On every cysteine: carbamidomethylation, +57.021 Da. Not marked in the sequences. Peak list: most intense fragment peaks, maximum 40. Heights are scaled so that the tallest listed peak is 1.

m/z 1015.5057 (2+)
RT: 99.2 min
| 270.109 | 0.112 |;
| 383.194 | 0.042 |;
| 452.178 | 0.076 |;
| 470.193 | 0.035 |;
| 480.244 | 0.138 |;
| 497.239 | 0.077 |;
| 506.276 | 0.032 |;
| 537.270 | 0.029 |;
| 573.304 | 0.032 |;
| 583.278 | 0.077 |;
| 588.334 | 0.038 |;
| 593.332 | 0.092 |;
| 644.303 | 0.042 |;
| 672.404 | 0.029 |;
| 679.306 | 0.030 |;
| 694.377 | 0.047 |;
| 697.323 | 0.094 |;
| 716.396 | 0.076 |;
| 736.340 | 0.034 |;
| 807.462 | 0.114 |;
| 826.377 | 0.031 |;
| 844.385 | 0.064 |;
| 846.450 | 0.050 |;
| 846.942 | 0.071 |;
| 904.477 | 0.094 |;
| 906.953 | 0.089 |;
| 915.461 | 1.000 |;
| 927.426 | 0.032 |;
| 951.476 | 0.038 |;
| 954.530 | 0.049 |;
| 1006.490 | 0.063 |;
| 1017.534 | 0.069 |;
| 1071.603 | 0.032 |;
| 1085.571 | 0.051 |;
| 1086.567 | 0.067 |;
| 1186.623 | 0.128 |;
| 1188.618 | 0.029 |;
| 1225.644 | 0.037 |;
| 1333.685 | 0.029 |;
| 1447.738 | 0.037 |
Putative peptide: EAPGDINFTMFLTLFGEK (confidence 80%) or EAPGDLNFTMFLTLFGEK (confidence 20%)
Neutral mass: 2028.997 Da
Assigned peaks (top candidate): internal PGD 270.109; internal PGDI 383.194; b5-H2O 452.178; b5 470.193; y4 480.244; internal PGDIN 497.239; b6 583.278; y5 593.332; internal PGDINF 644.303; b7-H2O 679.306; y6 694.377; b7 697.323; y7 807.462; b8-H2O 826.377; b8 844.385; y16-NH3²⁺ 906.953; y16²⁺ 915.461; b9-H2O 927.426; y8 954.530; parent-H2O²⁺ 1006.490; y9 1085.571; y9 M+1 1086.567; y10 1186.623; y11 1333.685; y12 1447.738

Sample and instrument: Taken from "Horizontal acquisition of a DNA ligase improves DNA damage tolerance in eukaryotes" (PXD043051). This sample is of Adineta vaga origin. The sample: material: whole animal soluble protein extract. The proteins were cleaved with trypsin. Spectra were acquired on timsTOF Pro.